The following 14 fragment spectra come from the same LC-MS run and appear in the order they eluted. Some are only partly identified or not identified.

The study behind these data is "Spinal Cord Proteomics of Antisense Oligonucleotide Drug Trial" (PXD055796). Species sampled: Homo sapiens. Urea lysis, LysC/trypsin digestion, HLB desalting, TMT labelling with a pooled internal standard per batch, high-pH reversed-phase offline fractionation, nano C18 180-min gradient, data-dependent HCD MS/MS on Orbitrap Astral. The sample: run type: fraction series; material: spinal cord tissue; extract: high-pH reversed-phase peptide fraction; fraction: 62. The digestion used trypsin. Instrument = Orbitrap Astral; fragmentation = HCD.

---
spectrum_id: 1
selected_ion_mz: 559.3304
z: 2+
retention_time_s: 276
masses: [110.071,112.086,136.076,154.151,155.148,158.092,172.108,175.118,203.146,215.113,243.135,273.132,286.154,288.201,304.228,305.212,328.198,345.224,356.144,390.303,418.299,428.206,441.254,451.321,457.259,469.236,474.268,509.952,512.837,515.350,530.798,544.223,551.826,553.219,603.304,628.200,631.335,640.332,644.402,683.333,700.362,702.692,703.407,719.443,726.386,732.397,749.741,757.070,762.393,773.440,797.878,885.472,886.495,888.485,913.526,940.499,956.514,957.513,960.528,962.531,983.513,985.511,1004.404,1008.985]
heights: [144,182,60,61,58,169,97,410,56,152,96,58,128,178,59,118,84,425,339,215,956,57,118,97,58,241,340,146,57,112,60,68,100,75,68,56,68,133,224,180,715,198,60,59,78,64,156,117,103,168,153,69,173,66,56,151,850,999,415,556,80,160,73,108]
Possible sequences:
1. (tmtpro)-LPEELGR (tentative)
Fragment matches:
418.299	b1
700.362	y6
345.224	y3
175.118	y1
474.268	y4
356.144	internal-PEE
644.402	b3
390.303	a1
112.086	Imm-R-NH3
683.333	y6-NH3
158.092	y1-NH3
773.440	b4
215.113	y2-NH3
305.212	tag ion
515.350	b2
328.198	y3-NH3
603.304	y5

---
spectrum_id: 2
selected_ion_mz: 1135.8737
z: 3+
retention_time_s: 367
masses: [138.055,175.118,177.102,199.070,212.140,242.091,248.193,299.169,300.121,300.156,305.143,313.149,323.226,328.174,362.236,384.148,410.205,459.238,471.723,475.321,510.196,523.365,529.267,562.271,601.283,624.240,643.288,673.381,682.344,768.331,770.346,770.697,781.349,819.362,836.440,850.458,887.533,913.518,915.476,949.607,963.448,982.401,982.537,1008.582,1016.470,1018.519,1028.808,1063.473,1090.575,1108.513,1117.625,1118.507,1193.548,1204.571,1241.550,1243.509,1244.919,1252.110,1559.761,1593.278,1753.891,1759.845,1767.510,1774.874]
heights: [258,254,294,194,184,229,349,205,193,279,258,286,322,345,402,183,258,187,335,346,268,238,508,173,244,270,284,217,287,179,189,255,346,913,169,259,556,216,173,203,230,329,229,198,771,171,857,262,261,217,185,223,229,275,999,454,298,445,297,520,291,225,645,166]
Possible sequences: unidentified

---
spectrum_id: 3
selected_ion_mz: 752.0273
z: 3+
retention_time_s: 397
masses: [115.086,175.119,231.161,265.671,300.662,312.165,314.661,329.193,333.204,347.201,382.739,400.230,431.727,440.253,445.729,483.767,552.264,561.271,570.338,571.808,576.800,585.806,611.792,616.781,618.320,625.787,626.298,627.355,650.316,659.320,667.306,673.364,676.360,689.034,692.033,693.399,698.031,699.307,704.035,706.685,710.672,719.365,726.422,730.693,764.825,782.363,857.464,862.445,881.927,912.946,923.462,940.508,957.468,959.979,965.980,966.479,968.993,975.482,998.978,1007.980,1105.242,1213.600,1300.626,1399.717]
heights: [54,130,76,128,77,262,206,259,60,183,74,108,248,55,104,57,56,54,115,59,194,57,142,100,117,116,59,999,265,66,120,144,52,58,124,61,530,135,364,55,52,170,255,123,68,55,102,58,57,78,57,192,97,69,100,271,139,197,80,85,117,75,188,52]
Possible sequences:
1. (tmtpro)-RS(ph)YVSSGEM(ox)MVGGLAPGR (confident)
Formula: C85[13C]7H154N25[15N]2O32PS2; Bonds covered: 12 of 17
Fragment matches:
627.355	y7
650.316	b9-H3PO4++
312.165	y3-NH3
329.193	y3
726.422	y8
314.661	b2++
576.800	b8-H3PO4++
940.508	y10-CH4SO
1300.626	y14-CH4SO
347.201	b3-H3PO4++
719.365	parent-H3PO4+++
699.307	b9++
175.119	y1
265.671	b2-H3PO4++
730.693	parent-CH4SO+++
625.787	b8++
570.338	y6
400.230	y4
445.729	b4++
857.464	y9
616.781	b8-H2O++
231.161	b1++
1213.600	y13-CH4SO
764.825	b10++
693.399	b3-H3PO4
483.767	b6-H3PO4++
552.264	b7-H2O++
440.253	b5-H3PO4++
561.271	b7++

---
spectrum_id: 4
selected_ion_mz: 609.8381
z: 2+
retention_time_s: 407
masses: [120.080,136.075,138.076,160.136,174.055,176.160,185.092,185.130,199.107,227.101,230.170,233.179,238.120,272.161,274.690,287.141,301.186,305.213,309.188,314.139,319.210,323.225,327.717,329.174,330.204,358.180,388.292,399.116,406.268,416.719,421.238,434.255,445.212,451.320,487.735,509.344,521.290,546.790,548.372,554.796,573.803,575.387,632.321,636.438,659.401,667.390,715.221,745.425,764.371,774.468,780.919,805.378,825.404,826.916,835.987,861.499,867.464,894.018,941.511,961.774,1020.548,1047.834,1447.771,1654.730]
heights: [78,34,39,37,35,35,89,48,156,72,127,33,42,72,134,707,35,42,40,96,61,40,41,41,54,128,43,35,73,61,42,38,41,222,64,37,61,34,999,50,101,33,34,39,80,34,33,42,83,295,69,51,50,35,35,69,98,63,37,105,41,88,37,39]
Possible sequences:
1. (ac)-MLASPEPK(tmtpro) (leaning)
Fragment matches:
548.372	y2
287.141	b2
774.468	y4
451.320	y1
199.107	internal-PE-CO
358.180	b3
185.092	internal-SP
659.401	y3-H2O
227.101	internal-PE
272.161	internal-LAS
861.499	y5
185.130	internal-LA
305.213	tag ion
445.212	b4
174.055	b1

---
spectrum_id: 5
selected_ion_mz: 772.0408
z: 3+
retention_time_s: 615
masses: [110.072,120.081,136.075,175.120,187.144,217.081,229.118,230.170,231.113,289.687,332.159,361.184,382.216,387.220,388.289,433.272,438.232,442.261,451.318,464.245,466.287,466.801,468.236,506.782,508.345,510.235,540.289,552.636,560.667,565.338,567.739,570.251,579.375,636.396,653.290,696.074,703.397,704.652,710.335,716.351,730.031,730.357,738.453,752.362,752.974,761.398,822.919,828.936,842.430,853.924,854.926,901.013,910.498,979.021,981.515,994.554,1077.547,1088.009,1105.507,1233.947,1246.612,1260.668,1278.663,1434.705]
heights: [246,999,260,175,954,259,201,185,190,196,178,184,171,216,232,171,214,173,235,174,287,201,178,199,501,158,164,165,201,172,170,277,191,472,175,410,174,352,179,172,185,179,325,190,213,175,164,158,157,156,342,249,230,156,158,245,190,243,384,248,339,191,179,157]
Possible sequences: no reliable match

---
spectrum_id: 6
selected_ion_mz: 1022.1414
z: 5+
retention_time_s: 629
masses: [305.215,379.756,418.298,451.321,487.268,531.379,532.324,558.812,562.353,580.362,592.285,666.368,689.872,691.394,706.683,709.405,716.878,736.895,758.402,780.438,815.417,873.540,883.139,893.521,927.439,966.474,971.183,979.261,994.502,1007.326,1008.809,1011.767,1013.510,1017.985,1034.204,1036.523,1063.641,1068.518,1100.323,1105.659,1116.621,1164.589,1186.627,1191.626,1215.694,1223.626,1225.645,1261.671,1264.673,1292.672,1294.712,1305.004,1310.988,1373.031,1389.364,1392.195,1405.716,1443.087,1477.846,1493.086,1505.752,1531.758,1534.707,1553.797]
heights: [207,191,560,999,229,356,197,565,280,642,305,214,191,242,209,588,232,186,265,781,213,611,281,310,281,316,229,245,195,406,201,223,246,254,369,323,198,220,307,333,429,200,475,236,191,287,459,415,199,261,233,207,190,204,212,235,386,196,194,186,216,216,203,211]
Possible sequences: unknown

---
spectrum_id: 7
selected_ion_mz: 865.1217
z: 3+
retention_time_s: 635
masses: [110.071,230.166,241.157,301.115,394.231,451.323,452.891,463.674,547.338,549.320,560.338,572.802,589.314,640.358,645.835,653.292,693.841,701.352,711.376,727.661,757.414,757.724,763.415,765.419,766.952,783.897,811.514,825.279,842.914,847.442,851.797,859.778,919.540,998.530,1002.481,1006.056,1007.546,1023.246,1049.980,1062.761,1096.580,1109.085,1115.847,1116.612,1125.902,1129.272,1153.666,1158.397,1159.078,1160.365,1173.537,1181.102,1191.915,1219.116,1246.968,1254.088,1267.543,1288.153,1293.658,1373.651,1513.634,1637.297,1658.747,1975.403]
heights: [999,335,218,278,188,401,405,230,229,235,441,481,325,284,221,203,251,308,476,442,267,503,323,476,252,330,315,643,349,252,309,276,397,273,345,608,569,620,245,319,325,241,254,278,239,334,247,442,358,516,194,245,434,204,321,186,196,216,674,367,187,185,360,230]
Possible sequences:
1. (tmtpro)-ELSEIMHEQIC(cam)PLEEK(tmtpro) (fairly confident)
Formula: C100[13C]14H187N23[15N]4O36S2; Bonds covered: 7 of 15
Fragment matches:
110.071	Imm-H
1007.546	b6
572.802	b7++
451.323	y1
919.540	y5
763.415	b4
701.352	b9++
547.338	b2

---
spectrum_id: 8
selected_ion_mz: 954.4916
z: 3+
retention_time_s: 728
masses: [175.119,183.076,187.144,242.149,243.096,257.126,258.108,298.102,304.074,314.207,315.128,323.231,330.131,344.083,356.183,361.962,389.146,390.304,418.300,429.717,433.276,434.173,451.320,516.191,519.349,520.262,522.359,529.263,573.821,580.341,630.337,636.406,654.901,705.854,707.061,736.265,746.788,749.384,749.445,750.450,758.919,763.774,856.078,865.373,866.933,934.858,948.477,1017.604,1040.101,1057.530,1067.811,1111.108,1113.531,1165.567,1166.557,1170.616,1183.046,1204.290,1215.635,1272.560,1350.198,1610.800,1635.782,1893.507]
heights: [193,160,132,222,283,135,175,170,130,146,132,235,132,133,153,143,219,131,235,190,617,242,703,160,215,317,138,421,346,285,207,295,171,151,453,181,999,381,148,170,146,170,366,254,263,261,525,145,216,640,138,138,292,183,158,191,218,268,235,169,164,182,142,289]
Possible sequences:
1. (tmtpro)-QFYDQALQQAVVDDDANNAK(tmtpro) (fairly confident)
Formula: C112[13C]14H195N29[15N]4O42; Bonds covered: 9 of 19
Fragment matches:
451.320	y1
1057.530	b6
433.276	b1
948.477	parent-H2O+++
636.406	y3
580.341	b2
1170.616	b7
750.450	y4
1166.557	y8
522.359	y2
315.128	internal-DQA
330.131	internal-VDD

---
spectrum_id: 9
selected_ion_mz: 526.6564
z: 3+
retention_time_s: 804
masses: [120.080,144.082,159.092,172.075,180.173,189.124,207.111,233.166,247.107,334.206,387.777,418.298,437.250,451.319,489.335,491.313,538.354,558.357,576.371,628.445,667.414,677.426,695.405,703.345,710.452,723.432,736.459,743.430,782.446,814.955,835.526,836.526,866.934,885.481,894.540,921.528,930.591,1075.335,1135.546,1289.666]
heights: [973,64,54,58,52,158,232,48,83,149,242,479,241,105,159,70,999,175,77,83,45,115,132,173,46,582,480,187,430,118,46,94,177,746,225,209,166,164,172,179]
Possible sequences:
1. (tmtpro)-LASFLGFSK(tmtpro) (fairly confident)
Formula: C63[13C]14H122N12[15N]4O18; Bonds covered: 7 of 8
Fragment matches:
538.354	y2
120.080	Imm-F
723.432	b4
418.298	b1
558.357	b3-H2O
489.335	b2
334.206	y3-H2O++
451.319	y1
836.526	b5
576.371	b3
667.414	y3-H2O

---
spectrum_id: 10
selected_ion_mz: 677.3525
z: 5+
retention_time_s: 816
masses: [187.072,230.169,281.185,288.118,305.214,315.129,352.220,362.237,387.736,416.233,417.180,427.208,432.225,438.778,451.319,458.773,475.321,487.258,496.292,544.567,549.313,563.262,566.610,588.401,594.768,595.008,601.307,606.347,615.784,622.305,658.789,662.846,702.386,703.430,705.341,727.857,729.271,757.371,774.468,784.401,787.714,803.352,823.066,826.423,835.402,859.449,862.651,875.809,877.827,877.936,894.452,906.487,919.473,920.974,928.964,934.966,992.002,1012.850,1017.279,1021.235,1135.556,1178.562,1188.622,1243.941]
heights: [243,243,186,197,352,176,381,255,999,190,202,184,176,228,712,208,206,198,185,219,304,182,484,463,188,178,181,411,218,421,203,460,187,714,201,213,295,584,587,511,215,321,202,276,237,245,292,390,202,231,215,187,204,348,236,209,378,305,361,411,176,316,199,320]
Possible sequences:
1. (tmtpro)-GLIDAAAAQTDAVQDALEHLEDHQDK(tmtpro) (fairly confident)
Formula: C132[13C]14H234N36[15N]4O51; Bonds covered: 11 of 25
Fragment matches:
703.430	b4
451.319	y1
774.468	b5
784.401	y10++
588.401	b3
305.214	tag ion
549.313	y2-NH3
362.237	b1
727.857	y9++
475.321	b2
823.066	y19+++
1188.622	y7
288.118	internal-TDA
416.233	y4++
315.129	internal-QDA

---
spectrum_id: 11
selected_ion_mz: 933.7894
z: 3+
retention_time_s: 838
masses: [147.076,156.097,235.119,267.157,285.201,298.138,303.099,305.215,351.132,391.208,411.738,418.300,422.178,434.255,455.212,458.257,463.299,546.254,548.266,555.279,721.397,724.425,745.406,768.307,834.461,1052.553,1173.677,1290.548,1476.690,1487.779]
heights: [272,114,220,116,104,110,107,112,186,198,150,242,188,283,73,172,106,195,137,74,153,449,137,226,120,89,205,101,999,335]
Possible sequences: unidentified

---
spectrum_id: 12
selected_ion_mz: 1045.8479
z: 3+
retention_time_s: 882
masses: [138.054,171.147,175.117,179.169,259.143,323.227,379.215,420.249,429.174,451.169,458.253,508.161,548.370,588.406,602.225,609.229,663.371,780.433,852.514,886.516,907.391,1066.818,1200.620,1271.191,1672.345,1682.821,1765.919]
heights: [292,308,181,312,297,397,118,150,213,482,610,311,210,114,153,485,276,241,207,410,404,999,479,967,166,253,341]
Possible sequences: unknown

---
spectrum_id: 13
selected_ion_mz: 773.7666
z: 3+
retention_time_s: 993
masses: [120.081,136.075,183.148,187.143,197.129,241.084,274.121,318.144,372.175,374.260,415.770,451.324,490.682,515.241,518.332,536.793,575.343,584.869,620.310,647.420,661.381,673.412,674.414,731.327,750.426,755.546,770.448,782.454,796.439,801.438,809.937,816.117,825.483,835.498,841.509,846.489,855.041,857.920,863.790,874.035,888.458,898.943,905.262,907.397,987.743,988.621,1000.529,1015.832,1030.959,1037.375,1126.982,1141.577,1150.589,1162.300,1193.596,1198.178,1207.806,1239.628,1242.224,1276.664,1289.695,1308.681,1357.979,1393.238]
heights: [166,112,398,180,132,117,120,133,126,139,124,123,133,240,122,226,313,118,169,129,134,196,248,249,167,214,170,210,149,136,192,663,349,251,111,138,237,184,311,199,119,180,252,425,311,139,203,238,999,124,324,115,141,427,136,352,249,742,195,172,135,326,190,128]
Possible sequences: unknown

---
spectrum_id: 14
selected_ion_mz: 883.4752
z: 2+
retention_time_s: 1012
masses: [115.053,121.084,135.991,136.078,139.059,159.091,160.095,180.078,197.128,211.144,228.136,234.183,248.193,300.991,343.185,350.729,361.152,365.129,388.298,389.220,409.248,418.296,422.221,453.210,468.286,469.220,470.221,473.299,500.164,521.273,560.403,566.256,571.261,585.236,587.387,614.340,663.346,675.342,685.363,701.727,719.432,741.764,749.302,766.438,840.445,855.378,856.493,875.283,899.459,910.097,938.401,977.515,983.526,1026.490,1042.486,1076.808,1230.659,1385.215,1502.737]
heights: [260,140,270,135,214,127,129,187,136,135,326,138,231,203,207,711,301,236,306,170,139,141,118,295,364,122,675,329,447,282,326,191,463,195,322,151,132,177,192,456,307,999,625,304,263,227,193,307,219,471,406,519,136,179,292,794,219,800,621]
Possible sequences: no confident match